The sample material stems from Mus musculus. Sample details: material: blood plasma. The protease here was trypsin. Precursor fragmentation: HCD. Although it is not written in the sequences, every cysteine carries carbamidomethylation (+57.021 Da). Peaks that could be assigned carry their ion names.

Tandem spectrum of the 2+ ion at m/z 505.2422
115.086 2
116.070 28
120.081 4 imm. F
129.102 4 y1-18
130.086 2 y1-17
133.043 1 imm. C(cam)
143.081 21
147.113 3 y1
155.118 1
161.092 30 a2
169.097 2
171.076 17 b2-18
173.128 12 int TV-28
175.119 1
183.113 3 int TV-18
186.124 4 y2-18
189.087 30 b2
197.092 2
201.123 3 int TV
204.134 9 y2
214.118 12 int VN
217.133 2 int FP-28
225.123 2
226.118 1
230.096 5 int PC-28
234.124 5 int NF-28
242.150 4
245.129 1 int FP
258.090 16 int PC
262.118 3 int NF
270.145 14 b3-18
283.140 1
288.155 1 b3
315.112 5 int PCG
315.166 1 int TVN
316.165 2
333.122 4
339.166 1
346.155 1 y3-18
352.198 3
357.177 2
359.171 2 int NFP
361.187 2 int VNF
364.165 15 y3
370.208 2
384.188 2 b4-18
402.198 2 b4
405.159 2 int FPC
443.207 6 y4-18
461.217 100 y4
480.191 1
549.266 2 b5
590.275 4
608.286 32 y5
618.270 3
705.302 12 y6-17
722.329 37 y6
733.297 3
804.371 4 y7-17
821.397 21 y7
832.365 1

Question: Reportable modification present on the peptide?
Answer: No reportable modification.

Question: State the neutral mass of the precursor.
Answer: The expression (m/z − 1.00728) × 2 evaluates to 1008.470 Da.

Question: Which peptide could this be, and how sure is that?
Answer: STVNFPCGK
Chance of being right: 99%